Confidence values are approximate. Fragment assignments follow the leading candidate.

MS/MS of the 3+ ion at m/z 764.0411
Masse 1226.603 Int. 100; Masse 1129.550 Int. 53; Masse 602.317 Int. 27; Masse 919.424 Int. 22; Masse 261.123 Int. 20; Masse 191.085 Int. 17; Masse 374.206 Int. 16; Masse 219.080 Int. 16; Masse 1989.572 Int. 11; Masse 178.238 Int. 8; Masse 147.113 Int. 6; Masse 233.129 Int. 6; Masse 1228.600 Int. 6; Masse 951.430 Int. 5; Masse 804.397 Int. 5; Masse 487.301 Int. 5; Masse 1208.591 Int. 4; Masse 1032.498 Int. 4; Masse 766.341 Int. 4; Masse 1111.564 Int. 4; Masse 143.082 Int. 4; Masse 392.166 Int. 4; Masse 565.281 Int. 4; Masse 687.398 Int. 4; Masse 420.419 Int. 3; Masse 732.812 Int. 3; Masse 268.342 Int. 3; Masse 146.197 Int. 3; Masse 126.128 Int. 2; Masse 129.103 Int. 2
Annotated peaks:
| m/z | ion |
|---|---|
| 129.103 | y1-H2O+ |
| 147.113 | y1+ |
| 191.085 | a2+ |
| 219.080 | b2+ |
| 233.129 | internal PY-CO |
| 261.123 | internal PY |
| 374.206 | internal PYL |
| 392.166 | internal MPY |
| 565.281 | y10++ |
| 602.317 | internal PYLLD |
| 951.430 | b8+ |
| 1032.498 | y9+ |
| 1129.550 | y10+ |
| 1208.591 | y11-H2O+ |
| 1226.603 | y11+ |
Assignment: SMMPYLLDLPPLDNNDNTVK
Assignment confidence: high
Error: -0.3 ppm; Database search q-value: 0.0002; Species: Trichoplusia ni; Stretches of unproven order: S1-M2, M3-D8, L12-V19

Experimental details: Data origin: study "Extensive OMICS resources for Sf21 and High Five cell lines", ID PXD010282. Species in the dataset: Spodoptera frugiperda and Trichoplusia ni. Recorded for this sample: strain: High Five; material: cells; extract: tryptic peptides, high pH reversed-phase prefractionated; method: MaxQuant Andromeda peak list, HCD FTMS. The peptides come from proteins digested with trypsin. These are deconvoluted peaks, so an ion of higher charge, the precursor included, can appear at its 1+ m/z.